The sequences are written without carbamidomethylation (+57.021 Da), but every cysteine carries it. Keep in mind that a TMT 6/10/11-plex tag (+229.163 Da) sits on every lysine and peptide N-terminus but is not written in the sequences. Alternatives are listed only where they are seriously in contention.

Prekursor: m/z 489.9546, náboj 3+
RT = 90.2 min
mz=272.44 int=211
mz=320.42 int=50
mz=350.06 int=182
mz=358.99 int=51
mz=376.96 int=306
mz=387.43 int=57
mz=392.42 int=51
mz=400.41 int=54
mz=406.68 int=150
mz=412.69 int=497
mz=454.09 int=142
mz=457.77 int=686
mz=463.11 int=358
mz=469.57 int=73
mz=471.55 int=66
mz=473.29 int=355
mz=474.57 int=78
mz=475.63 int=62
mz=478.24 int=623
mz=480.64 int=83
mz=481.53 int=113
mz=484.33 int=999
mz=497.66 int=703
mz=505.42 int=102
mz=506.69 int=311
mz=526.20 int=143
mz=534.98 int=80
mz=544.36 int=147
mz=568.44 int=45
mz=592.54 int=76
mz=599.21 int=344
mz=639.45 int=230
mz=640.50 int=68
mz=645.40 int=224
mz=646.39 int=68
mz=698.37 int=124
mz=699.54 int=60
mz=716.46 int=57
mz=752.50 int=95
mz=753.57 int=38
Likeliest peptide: ALPGALATSGQPR
Reliability: high, 99%
Could also be: nothing close
Error: +0.8 ppm; Backbone bonds with an ion: 8 of 12; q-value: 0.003; Source protein: Immunoglobulin superfamily containing leucine-rich repeat protein (Islr, Q6GU68); Species: Mus musculus
Fragment annotation:
mz=272.44 int=211 = ?
mz=320.42 int=50 = ?
mz=350.06 int=182 = ?
mz=358.99 int=51 = y7^2+
mz=376.96 int=306 = b6^2+
mz=387.43 int=57 = ?
mz=392.42 int=51 = ?
mz=400.41 int=54 = y3
mz=406.68 int=150 = ?
mz=412.69 int=497 = b7^2+
mz=454.09 int=142 = b8-H2O^2+
mz=457.77 int=686 = ?
mz=463.11 int=358 = b8^2+
mz=469.57 int=73 = ?
mz=471.55 int=66 = ?
mz=473.29 int=355 = ?
mz=474.57 int=78 = ?
mz=475.63 int=62 = ?
mz=478.24 int=623 = ?
mz=480.64 int=83 = ?
mz=481.53 int=113 = ?
mz=484.33 int=999 = prec-H2O^3+
mz=497.66 int=703 = ?
mz=505.42 int=102 = ?
mz=506.69 int=311 = b9^2+
mz=526.20 int=143 = ?
mz=534.98 int=80 = b10^2+
mz=544.36 int=147 = y5
mz=568.44 int=45 = b4
mz=592.54 int=76 = ?
mz=599.21 int=344 = b11^2+
mz=639.45 int=230 = b5
mz=640.50 int=68 = b5 13C
mz=645.40 int=224 = y6
mz=646.39 int=68 = y6 13C
mz=698.37 int=124 = y7-H2O
mz=699.54 int=60 = y7-H2O 13C
mz=716.46 int=57 = y7
mz=752.50 int=95 = b6
mz=753.57 int=38 = b6 13C

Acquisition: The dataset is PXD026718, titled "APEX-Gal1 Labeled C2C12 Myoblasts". The sample material stems from Mus musculus. Sample details: strain: C2C12; material: myoblast cells; treatment: APEX-galectin-1 proximity labeling; extract: streptavidin enrichment of biotinylated proteins. Proteolysis: trypsin. Mass spectrometer: Orbitrap Fusion. Fragmentation method: CID. MS2 resolution: low (0.5 m/z tolerance).